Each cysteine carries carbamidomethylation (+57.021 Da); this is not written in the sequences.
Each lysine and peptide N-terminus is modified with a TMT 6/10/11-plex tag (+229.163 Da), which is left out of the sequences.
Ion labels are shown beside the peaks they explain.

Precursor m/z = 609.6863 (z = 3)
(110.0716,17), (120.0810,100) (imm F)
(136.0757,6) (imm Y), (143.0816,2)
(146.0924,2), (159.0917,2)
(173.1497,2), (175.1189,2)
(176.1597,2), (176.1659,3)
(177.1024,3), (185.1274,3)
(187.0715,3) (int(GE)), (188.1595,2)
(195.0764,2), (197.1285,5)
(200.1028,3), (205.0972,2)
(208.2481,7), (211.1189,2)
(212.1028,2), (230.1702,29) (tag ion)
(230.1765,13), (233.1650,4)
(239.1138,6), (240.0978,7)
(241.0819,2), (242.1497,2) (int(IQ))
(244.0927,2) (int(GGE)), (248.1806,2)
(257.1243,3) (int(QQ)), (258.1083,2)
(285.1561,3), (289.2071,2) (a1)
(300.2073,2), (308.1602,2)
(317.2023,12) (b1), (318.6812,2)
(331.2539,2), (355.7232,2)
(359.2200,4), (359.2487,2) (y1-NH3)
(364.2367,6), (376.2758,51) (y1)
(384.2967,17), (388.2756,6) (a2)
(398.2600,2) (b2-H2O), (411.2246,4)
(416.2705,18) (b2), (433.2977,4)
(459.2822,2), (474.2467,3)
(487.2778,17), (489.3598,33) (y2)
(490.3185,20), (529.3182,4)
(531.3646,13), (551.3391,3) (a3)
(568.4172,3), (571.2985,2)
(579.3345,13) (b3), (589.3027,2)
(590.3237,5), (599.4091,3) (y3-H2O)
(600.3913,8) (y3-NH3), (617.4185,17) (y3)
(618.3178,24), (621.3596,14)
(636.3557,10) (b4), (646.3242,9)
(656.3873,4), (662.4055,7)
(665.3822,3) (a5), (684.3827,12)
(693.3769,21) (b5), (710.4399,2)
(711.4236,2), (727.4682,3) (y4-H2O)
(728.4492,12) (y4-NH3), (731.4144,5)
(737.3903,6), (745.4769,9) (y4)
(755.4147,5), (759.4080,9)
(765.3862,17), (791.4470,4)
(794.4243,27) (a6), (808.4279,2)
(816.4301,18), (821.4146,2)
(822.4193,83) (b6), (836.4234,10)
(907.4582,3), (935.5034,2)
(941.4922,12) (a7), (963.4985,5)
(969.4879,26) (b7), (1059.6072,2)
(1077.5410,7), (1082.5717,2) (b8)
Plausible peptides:
#1 SVYGGEFIQQLK, probability 0.99
Mods: only the fixed ones | Formula: C79[13C]8H137N17[15N]2O23 | Calculated mass: 1826.0344 Da | Share of listed intensity explained: 58% | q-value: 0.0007 | Species: Homo sapiens | Measured neutral mass: 1826.037 Da | Order not fixed by the main ion series: none

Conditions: Sample species: Homo sapiens. Experimental condition: run type: fraction series; material: cells; fraction: 5. Protein digestion was performed with trypsin. Recorded with HCD fragmentation (instrument: Q Exactive HF).